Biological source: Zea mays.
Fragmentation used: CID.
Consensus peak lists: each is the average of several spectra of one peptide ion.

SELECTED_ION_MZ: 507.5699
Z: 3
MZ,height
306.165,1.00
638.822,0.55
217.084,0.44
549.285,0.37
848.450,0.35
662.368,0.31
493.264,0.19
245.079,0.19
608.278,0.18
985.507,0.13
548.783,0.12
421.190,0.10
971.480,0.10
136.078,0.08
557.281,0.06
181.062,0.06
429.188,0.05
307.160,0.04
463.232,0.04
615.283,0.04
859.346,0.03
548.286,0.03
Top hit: DEYQHWIKDMR
Confidence in the match: near certain, 99%
Other candidates: none close
Mods: none
Fragment annotation:
| m/z | ion |
|---|---|
| 306.165 | y(2) |
| 421.190 | y(3) |
| 549.285 | y(4) |
| 662.368 | y(5) |
| 848.450 | y(6) |
| 985.507 | y(7) |
| 493.264 | y(7)(2+) |
| 557.281 | y(8)(2+) |
| 638.822 | y(9)(2+) |
| 245.079 | b(2) |
| 859.346 | b(6) |
| 608.278 | b(9)(2+) |
| 548.286 | y(8)-H2O(2+) |
| 548.783 | y(8)-NH3(2+) |
| 217.084 | a(2) |
| 429.188 | internal-YQH |
| 136.078 | immonium Y |